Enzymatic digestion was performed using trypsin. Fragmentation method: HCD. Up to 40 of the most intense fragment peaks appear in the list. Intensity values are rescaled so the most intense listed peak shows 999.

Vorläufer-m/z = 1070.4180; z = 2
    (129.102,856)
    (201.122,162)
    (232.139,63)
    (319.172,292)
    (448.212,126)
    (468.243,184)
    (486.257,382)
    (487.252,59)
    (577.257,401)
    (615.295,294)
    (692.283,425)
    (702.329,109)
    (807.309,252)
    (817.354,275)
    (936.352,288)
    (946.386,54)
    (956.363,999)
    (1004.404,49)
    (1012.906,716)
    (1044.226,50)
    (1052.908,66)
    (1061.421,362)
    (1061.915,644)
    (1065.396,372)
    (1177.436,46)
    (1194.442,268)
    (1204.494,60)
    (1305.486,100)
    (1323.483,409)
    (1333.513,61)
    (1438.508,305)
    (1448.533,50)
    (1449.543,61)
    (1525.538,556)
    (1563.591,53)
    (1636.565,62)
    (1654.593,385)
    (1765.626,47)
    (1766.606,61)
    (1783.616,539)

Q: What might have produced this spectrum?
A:
  DIKEESDEEEEDDEESGR (0.99)

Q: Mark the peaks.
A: 956.363 -> y16++, 1012.906 -> y17++, 1061.915 -> precursor-NH3++, 1525.538 -> y13, 1783.616 -> y15, 692.283 -> y6, 1323.483 -> y11, 577.257 -> y5, 1654.593 -> y14, 486.257 -> b4, 1065.396 -> y9, 1061.421 -> precursor-H2O++, 1438.508 -> y12, 615.295 -> b5, 319.172 -> y3, 936.352 -> y8, 817.354 -> b7, 1194.442 -> y10, 807.309 -> y7, 468.243 -> b4-H2O, 201.122 -> a2, 448.212 -> y4, 702.329 -> b6, 1305.486 -> y11-H2O, 232.139 -> y2, 1636.565 -> y14-H2O, 1449.543 -> b12 iso1, 1766.606 -> y15-NH3, 1333.513 -> b11, 1204.494 -> b10, 946.386 -> b8, 1563.591 -> b13, 1448.533 -> b12, 1004.404 -> y17-NH3++, 1765.626 -> y15-H2O

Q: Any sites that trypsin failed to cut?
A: No cut occurred after K3, so the count is 1.

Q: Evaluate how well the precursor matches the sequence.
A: Compared with the calculated m/z (1070.4196), the error amounts to -1.5 ppm.